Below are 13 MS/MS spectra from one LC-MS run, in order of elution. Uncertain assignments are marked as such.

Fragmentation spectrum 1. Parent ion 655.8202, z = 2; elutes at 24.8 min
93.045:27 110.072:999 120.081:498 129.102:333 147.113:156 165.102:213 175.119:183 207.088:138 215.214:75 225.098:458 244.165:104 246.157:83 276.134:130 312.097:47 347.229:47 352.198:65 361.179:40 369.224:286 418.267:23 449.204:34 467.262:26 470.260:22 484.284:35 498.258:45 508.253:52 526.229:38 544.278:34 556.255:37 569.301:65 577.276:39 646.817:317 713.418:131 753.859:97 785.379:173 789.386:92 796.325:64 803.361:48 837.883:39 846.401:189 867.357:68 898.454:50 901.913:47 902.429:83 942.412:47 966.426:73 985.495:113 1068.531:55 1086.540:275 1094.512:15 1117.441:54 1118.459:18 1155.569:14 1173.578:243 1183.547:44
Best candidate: HSTSISEAEPPR
Estimated probability: 0.99
Lower-ranked matches: n/a
Fragment matches:
110.072: Imm-H
225.098: b2
646.817: parent-H2O++
369.224: y3
1086.540: y10
1173.578: y11
175.119: y1
785.379: y7
207.088: b2-H2O
985.495: y9
569.301: y5
352.198: y3-NH3
1068.531: y10-H2O
508.253: b5-H2O
898.454: y8
942.412: b9
1155.569: y11-H2O

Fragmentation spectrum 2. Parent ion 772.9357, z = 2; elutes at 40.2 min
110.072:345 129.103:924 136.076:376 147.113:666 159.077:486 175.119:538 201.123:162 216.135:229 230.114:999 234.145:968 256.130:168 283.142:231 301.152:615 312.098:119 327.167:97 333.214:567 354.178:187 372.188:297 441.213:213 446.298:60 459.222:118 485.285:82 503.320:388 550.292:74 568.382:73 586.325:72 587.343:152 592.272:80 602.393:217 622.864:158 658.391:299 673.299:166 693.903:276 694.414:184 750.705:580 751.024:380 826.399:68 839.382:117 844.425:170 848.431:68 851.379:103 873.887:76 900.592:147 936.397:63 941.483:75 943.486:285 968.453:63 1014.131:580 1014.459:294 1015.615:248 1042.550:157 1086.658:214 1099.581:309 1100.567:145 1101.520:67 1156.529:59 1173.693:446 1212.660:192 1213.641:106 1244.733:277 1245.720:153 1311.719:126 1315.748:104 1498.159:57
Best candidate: SAAAASADKAVVGIVSK
Estimated probability: 0.75
Lower-ranked matches: n/a
Fragment matches:
230.114: b3
234.145: y2
129.103: y1-H2O
147.113: y1
301.152: b4
333.214: y3
159.077: b2
1173.693: y12
503.320: y5
1099.581: b13
658.391: y14++
372.188: b5
943.486: b11
1244.733: y13
693.903: y15++
1015.615: y10
283.142: b4-H2O
216.135: y2-H2O
602.393: y6
1086.658: y11
441.213: b6-H2O
1212.660: b14
354.178: b5-H2O
844.425: b10
622.864: y13++
1042.550: b12
587.343: y12++
900.592: y9
1311.719: b15
459.222: b6
1315.748: y14
550.292: b13++
826.399: b10-H2O
446.298: y4

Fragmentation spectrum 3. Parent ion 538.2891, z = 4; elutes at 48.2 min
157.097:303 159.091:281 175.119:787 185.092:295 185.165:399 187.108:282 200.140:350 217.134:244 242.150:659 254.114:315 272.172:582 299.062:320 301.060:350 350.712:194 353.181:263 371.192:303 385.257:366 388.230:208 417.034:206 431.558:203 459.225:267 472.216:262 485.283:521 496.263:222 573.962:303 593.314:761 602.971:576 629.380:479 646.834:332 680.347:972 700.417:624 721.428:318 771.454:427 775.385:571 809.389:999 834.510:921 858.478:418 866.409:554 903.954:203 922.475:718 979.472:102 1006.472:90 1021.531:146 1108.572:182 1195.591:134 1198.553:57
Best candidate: SR(me2)LPFAASPSSVIESPSHPR
Estimated probability: 0.85
Lower-ranked matches: n/a
Fragment matches:
809.389: y7
680.347: y6
175.119: y1
593.314: y5
922.475: y8
700.417: b6
272.172: b2
629.380: b5
771.454: b7
858.478: b8
385.257: b3
646.834: y12++
157.097: SP-CO internal
371.192: PSSV internal
185.092: SP internal
187.108: SV internal
496.263: y4
431.558: y12+++
350.712: b6++
1108.572: y10
1021.531: y9
1195.591: y11

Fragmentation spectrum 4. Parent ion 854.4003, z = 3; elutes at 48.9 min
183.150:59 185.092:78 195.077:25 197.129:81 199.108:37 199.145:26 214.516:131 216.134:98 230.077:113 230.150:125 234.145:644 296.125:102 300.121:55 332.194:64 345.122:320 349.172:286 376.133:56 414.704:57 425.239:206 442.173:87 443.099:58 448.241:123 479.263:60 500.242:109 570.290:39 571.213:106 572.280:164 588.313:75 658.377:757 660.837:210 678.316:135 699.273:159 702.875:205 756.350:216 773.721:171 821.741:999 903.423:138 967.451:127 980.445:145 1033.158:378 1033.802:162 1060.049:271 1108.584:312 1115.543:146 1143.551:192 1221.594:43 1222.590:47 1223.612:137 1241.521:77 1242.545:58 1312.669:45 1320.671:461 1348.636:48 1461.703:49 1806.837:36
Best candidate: SGMS(ph)PEQSKTKPDSSIYPLVDSK
Estimated probability: 0.80
Lower-ranked matches: S(ph)GMSPEQSKTKPDSSIYPLVDSK, 0.15
The site of the modification is ambiguous.
Fragment matches under the best match:
821.741: parent-H3PO4+++
658.377: y6
234.145: y2
1320.671: y12
345.122: b4-H3PO4
1108.584: y10
349.172: y3
1060.049: y19++
660.837: y12++
425.239: PLVD internal
1143.551: y20++
572.280: b11-H3PO4++
699.273: b7-H3PO4
1115.543: b21-H3PO4++
903.423: b17-H3PO4++
1223.612: y11
678.316: b13-H3PO4++
230.150: KT internal
448.241: y4
571.213: b6-H3PO4
216.134: y2-H2O
442.173: b5-H3PO4
1241.521: b11
443.099: b4
300.121: PDS internal
570.290: PEQSK internal

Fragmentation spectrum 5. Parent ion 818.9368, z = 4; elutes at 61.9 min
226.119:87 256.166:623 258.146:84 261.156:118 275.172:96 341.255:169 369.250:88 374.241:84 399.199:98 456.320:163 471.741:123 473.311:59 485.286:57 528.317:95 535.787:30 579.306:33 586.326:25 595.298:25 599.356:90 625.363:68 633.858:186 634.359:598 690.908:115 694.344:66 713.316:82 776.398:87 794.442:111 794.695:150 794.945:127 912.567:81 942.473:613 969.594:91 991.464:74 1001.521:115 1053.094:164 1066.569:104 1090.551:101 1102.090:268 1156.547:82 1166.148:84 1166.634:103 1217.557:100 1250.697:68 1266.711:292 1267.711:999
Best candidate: KSNS(ph)PKEFLAGAARPGLLTLAKPMDAPAVNK
Estimated probability: 0.45
Lower-ranked matches: KS(ph)NSPKEFLAGAARPGLLTLAKPMDAPAVNK, 0.10
The site of the modification is ambiguous.
Fragment matches under the best match:
942.473: y9
1102.090: b21++
1053.094: b21-H3PO4++
794.695: parent-H3PO4++++ M+1
794.945: parent-H3PO4++++ M+2
471.741: y9++
261.156: y2
1001.521: b19-NH3++
794.442: parent-H3PO4++++
1066.569: b20++
399.199: b4-H3PO4
528.317: y5
599.356: y6
258.146: KE internal
535.787: y10++

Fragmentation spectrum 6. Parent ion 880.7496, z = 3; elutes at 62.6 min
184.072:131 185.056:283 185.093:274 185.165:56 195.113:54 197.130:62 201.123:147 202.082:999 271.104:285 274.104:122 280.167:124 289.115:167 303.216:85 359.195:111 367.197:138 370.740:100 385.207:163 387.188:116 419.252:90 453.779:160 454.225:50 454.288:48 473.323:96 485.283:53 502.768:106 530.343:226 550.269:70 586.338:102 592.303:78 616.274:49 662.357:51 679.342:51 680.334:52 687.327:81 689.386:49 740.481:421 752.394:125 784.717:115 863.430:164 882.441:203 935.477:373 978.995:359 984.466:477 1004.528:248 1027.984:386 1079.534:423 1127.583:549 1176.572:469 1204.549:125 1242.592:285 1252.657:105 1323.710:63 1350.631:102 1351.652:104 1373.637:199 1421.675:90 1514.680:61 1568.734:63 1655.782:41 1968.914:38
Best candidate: NSSPSISPNTSFASDGSPS(ph)PLGGIKR
Estimated probability: 0.98
Lower-ranked matches: n/a
Fragment matches:
202.082: b2
1127.583: y23-H3PO4++
984.466: y19++
1176.572: y23++
740.481: y7
1027.984: y20++
935.477: y19-H3PO4++
978.995: y20-H3PO4++
271.104: b3-H2O
185.056: b2-NH3
185.093: SP internal
1004.528: y9
530.343: y5
289.115: b3
385.207: SPSI internal
453.779: y9-H3PO4++
201.123: SI internal
184.072: b2-H2O
274.104: ASD internal
784.717: y23+++
502.768: y9++
1252.657: y13-H3PO4
1350.631: y13
370.740: y7++
473.323: y4
1421.675: y14
303.216: y2
1323.710: y14-H3PO4
1568.734: y15
662.357: y14-H3PO4++
1655.782: y16

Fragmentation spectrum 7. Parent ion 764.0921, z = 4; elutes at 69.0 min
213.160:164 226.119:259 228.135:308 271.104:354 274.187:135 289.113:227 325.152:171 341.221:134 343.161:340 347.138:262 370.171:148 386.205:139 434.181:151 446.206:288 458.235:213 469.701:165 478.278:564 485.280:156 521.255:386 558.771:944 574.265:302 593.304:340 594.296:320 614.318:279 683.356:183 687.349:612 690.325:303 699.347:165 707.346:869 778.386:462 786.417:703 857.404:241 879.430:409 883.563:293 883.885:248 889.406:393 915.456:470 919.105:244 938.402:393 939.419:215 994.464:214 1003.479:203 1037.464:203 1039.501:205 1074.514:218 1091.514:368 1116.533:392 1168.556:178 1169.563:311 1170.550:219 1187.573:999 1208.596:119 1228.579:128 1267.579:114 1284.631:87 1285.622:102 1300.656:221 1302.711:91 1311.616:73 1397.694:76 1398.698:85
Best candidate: SNSVEMDWVLKHTGPNS(ph)PDTANDGFVR
Estimated probability: 0.35
Lower-ranked matches: S(ph)NSVEMDWVLKHTGPNSPDTANDGFVR, 0.20; SNS(ph)VEMDWVLKHTGPNSPDTANDGFVR, 0.15; SNSVEMDWVLKHT(ph)GPNSPDTANDGFVR, 0.10
The site of the modification is ambiguous.
Fragment matches under the best match:
707.346: y6
478.278: y4
778.386: y7
879.430: y8
938.402: y17-NH3++
889.406: y23+++
1091.514: y10
271.104: b3-H2O
593.304: y5
690.325: y6-NH3
289.113: b3
994.464: y9
370.171: b4-H2O
274.187: y2

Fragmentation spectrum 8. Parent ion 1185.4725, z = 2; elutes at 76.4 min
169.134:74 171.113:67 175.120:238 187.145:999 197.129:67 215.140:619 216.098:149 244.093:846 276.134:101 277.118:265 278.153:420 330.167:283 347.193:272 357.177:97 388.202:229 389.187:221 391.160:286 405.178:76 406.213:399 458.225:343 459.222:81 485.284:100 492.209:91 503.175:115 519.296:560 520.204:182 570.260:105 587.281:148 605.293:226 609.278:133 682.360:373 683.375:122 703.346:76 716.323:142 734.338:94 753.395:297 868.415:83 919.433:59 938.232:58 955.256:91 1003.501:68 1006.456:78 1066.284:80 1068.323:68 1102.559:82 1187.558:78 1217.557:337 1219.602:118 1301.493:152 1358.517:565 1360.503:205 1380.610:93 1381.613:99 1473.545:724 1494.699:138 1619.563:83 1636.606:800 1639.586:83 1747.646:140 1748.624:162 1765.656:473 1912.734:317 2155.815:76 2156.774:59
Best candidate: no reliable match

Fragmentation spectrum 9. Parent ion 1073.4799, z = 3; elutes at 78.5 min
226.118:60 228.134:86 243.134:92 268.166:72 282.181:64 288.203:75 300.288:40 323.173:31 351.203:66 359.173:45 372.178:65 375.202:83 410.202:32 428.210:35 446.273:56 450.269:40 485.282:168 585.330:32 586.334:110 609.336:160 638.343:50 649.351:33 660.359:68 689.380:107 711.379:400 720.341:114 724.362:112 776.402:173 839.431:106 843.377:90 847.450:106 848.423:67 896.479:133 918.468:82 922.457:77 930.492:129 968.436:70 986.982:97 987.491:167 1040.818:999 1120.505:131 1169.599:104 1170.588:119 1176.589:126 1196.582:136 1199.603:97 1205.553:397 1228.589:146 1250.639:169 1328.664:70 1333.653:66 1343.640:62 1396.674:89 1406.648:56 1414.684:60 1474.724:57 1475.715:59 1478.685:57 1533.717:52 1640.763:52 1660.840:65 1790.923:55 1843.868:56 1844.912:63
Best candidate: LSDRLGS(ph)PVDGLQDMDRDDLTDDSVFTR
Estimated probability: 0.85
Lower-ranked matches: n/a
Fragment matches:
1040.818: parent-H3PO4+++
711.379: b7-H3PO4
1205.553: y21++
609.336: y5
1120.505: b10
720.341: y12++
724.362: y6
843.377: y14++
968.436: b17++
585.330: b5

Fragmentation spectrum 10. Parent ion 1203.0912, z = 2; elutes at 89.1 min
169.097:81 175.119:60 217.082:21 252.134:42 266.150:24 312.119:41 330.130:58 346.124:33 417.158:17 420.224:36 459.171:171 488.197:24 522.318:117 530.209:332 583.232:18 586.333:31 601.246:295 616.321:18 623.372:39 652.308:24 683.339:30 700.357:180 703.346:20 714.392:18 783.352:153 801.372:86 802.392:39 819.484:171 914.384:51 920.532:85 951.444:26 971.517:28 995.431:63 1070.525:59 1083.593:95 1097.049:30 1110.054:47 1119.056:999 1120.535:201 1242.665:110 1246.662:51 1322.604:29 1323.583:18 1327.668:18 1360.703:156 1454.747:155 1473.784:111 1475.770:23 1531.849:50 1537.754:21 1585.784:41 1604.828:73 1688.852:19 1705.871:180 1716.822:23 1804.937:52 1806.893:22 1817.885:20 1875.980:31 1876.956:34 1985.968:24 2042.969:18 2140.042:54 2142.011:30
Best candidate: PAPPGPATMMPDGTLGLTPPTTER
Estimated probability: 0.99
Lower-ranked matches: n/a
Fragment matches:
1119.056: y22++
700.357: y6
1454.747: y14
1242.665: y12
169.097: b2
175.119: y1
1070.525: y21++
2140.042: y21
1110.054: y22-H2O++
252.134: PPG internal
1585.784: y15
802.392: b9-H2O
420.224: b5
683.339: y6-NH3
971.517: y9
951.444: b10
1985.968: y19
266.150: b3
1716.822: y16
1817.885: y17

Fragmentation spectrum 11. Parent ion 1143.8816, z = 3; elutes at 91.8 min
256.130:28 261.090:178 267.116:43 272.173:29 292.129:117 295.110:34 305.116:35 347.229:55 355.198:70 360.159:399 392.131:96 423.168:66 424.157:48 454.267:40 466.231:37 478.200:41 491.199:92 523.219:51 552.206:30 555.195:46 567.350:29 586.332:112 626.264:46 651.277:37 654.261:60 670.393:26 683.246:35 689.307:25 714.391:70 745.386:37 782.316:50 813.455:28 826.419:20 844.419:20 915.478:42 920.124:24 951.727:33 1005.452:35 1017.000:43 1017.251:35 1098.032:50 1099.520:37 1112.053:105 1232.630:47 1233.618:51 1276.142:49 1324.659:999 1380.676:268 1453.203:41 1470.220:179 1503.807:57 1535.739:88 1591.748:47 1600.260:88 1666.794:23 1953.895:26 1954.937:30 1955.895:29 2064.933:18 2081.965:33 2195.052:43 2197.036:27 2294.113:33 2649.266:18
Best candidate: VMEMYQP(ox)S(-h2o)AVVLQCGADSLSGDRLGCFNLTVK
Estimated probability: 0.40
Lower-ranked matches: n/a
Fragment matches:
1324.659: y26++
360.159: b3
1470.220: y28++
261.090: ME internal
292.129: YQ internal
392.131: MEM internal
491.199: b4
1600.260: y30++
1535.739: y29++
423.168: MYQ internal
654.261: b5
347.229: y3
1233.618: y24++
782.316: b6
1591.748: y30-NH3++
555.195: MEMY internal
626.264: a5
267.116: MY-CO internal
295.110: MY internal
1955.895: y19
2197.036: y21

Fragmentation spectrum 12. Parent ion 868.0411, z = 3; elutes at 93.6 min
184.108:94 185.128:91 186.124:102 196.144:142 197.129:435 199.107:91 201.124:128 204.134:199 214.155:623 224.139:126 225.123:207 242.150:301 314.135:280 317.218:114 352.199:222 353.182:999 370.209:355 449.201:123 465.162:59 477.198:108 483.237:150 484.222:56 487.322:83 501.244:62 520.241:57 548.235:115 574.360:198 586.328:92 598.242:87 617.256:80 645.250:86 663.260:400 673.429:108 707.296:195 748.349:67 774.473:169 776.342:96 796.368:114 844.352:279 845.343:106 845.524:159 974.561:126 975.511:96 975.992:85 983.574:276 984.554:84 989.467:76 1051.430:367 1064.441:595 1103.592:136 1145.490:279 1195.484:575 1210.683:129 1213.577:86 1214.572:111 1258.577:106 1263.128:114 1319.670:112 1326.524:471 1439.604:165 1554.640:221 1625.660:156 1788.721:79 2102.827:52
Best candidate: unidentified

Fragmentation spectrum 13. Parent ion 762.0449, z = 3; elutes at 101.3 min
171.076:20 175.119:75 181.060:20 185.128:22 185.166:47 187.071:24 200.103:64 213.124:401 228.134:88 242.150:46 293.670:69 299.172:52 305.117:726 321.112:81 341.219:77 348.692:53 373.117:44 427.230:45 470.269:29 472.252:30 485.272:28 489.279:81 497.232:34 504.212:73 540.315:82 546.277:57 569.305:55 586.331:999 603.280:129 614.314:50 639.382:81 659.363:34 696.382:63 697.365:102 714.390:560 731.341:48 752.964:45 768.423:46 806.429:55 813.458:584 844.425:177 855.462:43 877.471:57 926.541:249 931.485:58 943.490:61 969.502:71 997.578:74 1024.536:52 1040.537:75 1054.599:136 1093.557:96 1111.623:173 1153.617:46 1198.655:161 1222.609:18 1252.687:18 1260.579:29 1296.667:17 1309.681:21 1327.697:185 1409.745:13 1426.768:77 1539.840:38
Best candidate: DRLSASSLTMES(-h2o)FAFLWAGGR
Estimated probability: 0.35
Lower-ranked matches: n/a
Fragment matches:
1093.557: y10
175.119: y1
931.485: b9
877.471: y8
546.277: y5
806.429: y7
1024.536: y9
731.341: b14-NH3++
659.363: y6
472.252: b4
1260.579: b12
1222.609: y11

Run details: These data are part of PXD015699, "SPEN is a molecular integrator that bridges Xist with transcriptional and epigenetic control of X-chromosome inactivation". Sample organism: Mus musculus. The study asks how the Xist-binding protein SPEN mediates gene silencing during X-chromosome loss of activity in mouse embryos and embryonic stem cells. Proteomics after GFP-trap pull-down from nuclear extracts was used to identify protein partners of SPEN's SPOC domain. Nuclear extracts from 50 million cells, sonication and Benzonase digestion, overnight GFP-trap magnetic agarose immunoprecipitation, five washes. Digestion enzyme: trypsin. Spectra from Q Exactive HF-X, fragmentation method HCD.